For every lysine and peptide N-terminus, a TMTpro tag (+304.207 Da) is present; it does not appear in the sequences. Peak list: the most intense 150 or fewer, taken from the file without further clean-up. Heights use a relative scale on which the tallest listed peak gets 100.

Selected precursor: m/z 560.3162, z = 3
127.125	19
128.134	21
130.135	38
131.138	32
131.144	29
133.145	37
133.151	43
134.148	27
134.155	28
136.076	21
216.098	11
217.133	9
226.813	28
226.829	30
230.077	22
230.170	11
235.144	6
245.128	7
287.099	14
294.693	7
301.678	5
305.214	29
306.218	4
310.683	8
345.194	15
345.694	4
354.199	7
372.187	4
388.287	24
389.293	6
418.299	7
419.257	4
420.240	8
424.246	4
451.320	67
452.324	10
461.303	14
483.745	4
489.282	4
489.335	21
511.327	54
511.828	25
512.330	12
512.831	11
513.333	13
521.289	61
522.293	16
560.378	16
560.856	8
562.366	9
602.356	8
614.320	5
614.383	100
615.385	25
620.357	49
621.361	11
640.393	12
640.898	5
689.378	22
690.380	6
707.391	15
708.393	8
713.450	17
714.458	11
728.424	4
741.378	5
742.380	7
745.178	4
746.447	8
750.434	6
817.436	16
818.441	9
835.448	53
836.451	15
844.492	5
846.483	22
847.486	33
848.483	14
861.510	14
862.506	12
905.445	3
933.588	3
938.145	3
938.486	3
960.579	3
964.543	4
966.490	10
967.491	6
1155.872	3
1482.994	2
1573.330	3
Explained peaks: 127.13: tag reporter | 128.13: tag reporter | 130.14: tag reporter | 131.14: tag reporter | 131.14: tag reporter | 133.15: tag reporter | 133.15: tag reporter | 134.15: tag reporter | 134.16: tag reporter | 136.08: imm(Y) | 216.10: internal-SQ | 305.21: tag ion | 306.22: tag ion iso1 | 420.24: b1 | 451.32: y1 | 452.32: y1 iso1 | 521.29: b2 | 522.29: b2 iso1 | 614.38: y2 | 615.39: y2 iso1 | 620.36: b3 | 621.36: b3 iso1 | 689.38: b4-H2O | 690.38: b4-H2O iso1 | 707.39: b4 | 708.39: b4 iso1 | 713.45: y3 | 714.46: y3 iso1 | 817.44: b5-H2O | 818.44: b5-H2O iso1 | 835.45: b5 | 836.45: b5 iso1 | 844.49: y4 | 966.49: b6 | 967.49: b6 iso1
Best hit: N[Deamidated]TVSQMVYK
Est. probability: 98%
Next best: none close
Modifications: deamidation on N1 | Calculated monoisotopic mass: 1677.9257 Da | Share of listed intensity explained: 59%

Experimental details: The peptides come from proteins digested with trypsin. Spectra from Orbitrap Fusion Lumos.